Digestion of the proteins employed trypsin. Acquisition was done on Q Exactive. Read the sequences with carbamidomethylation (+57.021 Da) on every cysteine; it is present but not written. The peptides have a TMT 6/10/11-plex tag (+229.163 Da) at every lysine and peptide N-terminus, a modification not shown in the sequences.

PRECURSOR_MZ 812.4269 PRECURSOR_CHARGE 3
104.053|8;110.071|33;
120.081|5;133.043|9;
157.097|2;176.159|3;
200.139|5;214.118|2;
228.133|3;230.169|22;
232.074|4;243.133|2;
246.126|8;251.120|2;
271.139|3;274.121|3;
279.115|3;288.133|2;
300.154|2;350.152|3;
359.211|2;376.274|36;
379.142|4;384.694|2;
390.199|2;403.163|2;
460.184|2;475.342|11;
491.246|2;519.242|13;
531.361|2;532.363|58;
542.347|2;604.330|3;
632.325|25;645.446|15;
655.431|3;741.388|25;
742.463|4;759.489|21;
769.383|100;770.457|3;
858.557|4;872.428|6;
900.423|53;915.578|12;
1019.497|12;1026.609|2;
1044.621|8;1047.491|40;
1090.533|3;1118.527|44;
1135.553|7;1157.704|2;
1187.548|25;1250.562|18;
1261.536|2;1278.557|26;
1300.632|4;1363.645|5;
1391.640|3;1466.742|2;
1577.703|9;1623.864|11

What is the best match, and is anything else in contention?
CELHMFACIEGVNIGVK [0.99]

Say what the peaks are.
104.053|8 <immonium M>;110.071|33 <immonium H>;
120.081|5 <immonium F>;133.043|9 <immonium C(cam)>;
157.097|2 <internal GV>;176.159|3 <?>;
200.139|5 <internal NI-CO>;214.118|2 <internal VN>;
228.133|3 <internal NI>;230.169|22 <intact tag>;
232.074|4 <internal AC>;243.133|2 <internal EL>;
246.126|8 <internal CI-CO>;251.120|2 <internal MF-CO>;
271.139|3 <internal GVN>;274.121|3 <internal CI>;
279.115|3 <internal MF>;288.133|2 <?>;
300.154|2 <internal IEG>;350.152|3 <internal MFA>;
359.211|2 <?>;376.274|36 <y1>;
379.142|4 <internal FAC>;384.694|2 <?>;
390.199|2 <b1>;403.163|2 <internal CIE>;
460.184|2 <internal CIEG>;475.342|11 <y2>;
491.246|2 <a2>;519.242|13 <b2>;
531.361|2 <?>;532.363|58 <y3>;
542.347|2 <?>;604.330|3 <a3>;
632.325|25 <b3>;645.446|15 <y4>;
655.431|3 <?>;741.388|25 <a4>;
742.463|4 <y5-NH3>;759.489|21 <y5>;
769.383|100 <b4>;770.457|3 <?>;
858.557|4 <y6>;872.428|6 <a5>;
900.423|53 <b5>;915.578|12 <y7>;
1019.497|12 <a6>;1026.609|2 <y8-H2O>;
1044.621|8 <y8>;1047.491|40 <b6>;
1090.533|3 <a7>;1118.527|44 <b7>;
1135.553|7 <?>;1157.704|2 <y9>;
1187.548|25 <?>;1250.562|18 <a8>;
1261.536|2 <?>;1278.557|26 <b8>;
1300.632|4 <?>;1363.645|5 <a9>;
1391.640|3 <b9>;1466.742|2 <?>;
1577.703|9 <b11>;1623.864|11 <?>